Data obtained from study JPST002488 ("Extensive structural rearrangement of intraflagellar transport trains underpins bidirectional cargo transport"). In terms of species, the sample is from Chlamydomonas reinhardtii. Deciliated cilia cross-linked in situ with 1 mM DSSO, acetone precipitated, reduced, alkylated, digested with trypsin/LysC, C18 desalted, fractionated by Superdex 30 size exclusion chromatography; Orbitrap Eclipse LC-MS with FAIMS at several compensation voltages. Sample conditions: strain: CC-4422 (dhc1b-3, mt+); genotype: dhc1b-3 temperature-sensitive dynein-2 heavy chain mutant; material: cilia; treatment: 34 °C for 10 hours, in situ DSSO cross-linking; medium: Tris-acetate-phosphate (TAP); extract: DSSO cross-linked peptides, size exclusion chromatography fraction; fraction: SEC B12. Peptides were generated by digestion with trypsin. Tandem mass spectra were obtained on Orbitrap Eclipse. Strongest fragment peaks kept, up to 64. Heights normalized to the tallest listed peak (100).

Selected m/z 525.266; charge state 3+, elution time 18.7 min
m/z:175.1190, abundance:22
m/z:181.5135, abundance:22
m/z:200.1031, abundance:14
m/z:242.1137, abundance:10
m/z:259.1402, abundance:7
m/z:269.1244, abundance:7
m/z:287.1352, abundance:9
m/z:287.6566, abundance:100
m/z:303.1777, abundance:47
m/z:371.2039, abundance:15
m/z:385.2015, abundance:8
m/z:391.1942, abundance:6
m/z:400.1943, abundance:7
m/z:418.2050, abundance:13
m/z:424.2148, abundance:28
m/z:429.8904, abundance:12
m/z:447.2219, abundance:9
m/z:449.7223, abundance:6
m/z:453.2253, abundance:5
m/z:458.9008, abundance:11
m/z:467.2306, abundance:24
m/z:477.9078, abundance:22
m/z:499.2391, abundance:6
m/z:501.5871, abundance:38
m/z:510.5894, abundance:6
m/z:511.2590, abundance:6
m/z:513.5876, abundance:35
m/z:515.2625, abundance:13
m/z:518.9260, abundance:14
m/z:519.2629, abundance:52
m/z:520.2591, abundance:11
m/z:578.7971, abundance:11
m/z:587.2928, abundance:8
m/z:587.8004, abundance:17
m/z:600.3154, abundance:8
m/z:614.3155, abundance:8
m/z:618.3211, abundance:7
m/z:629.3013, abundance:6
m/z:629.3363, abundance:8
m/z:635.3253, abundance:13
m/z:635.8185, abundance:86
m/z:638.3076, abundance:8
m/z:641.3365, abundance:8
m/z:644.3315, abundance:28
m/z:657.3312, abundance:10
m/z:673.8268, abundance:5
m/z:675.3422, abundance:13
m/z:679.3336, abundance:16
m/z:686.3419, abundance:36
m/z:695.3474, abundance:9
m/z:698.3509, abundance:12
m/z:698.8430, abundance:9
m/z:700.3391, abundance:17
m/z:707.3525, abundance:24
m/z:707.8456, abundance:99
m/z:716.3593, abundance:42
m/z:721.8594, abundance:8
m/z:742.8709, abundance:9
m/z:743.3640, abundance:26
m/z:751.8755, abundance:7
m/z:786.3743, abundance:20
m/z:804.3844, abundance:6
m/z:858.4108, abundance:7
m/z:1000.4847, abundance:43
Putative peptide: AAGSPTRPFDRDGAR, confident, 99%
Chemical formula: C65H104N24O22
Monoisotopic mass: 1572.7757 Da
Bonds covered: 9 of 14
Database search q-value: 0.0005
From protein: Uncharacterized protein (CHLRE_09g387912v5, A0A2K3DDV8)
Taxon: Chlamydomonas reinhardtii
Precursor neutral mass: 1572.776 Da
Residues the ladder does not order: P5-R7, P8-D10, G13-A14
Fragment annotation:
- y1, 175.12
- y3, 303.18
- y4, 418.21
- y5++, 287.66
- y8++, 467.23
- y11++, 644.33
- y12+++, 458.90
- y13++, 716.36
- y13+++, 477.91
- y14++, 751.88
- y14+++, 501.59
- b3, 200.10
- b4, 287.14
- b7, 641.34
- b10, 1000.48
- b11++, 578.80
- b14++, 700.34
- y4-H2O, 400.19
- y10-NH3++, 587.29
- y11-H2O++, 635.33
- y11-NH3++, 635.82
- y12-NH3++, 679.33
- y13-H2O++, 707.35
- y13-NH3++, 707.85
- y14-H2O++, 742.87
- y14-NH3++, 743.36
- b4-H2O, 269.12
- a4, 259.14
- prec-H2O+++, 519.26
- internal-GSP, 242.11